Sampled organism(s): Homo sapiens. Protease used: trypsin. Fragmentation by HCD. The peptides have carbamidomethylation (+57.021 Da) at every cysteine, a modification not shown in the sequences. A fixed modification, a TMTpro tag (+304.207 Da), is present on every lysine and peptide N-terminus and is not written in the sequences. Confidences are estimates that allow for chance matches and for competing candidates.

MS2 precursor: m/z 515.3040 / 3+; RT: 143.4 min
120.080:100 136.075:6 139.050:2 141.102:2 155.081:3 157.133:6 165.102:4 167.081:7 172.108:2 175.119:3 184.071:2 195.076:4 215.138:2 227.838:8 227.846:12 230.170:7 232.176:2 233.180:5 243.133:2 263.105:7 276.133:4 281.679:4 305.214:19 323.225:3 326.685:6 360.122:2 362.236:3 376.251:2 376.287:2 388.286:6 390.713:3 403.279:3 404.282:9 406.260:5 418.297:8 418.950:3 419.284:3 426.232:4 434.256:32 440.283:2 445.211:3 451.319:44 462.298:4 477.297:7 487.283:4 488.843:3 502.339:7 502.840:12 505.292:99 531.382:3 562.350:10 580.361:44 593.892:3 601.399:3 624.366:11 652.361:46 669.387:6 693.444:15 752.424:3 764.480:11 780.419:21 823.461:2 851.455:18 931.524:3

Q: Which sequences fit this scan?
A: EAFQALEK (almost certain)

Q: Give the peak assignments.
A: y1 451.32, y2 580.36, y3 693.44, y4 764.48, b1 434.26, b2 505.29, b3 652.36, b4 780.42, b5 851.46, y2-H2O 562.35, y2-H2O++ 281.68, b2-H2O 487.28, a1 406.26, a2 477.30, a3 624.37, a4 752.42, a5 823.46, LE-CO internal 215.14, LE internal 243.13, FQ internal 276.13, imm F 120.08, intact tag 305.21